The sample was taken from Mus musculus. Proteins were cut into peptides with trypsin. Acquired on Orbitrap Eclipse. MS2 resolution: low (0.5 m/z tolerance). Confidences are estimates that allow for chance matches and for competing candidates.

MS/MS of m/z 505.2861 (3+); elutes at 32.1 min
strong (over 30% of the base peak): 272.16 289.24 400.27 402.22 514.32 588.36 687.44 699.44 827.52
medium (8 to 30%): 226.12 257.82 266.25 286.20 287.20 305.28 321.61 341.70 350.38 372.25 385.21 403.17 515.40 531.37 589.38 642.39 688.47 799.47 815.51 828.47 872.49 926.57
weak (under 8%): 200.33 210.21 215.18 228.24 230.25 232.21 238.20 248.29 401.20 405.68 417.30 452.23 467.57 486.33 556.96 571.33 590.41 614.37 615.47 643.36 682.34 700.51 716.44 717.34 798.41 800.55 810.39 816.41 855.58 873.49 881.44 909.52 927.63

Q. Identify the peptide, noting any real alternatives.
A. {"(tmt)-GINQGQVWIGGR": 0.99}

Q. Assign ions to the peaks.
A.
232.21,y(2)
289.24,y(3)
402.22,y(4)
588.36,y(5)
687.44,y(6)
815.51,y(7)
872.49,y(8)
400.27,b(2)
514.32,b(3)
257.82,b(3)(2+)
642.39,b(4)
699.44,b(5)
350.38,b(5)(2+)
827.52,b(6)
926.57,b(7)
556.96,b(8)(2+)
215.18,y(2)-17
272.16,y(3)-17
385.21,y(4)-17
571.33,y(5)-17
909.52,b(7)-17
372.25,a(2)
486.33,a(3)
401.20,b(2)+i
403.17,y(4)+i
515.40,b(3)+i
589.38,y(5)+i
643.36,b(4)+i
688.47,y(6)+i
700.51,b(5)+i
816.41,y(7)+i
828.47,b(6)+i
873.49,y(8)+i
927.63,b(7)+i

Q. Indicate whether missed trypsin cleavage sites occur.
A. No, none.

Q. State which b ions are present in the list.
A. b2, b3, b4, b5, b6, b7 and b8.

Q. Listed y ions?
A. y2, y3, y4, y5, y6, y7 and y8.

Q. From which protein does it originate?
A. Bone marrow proteoglycan (Prg2, Q61878), residues 152 to 163.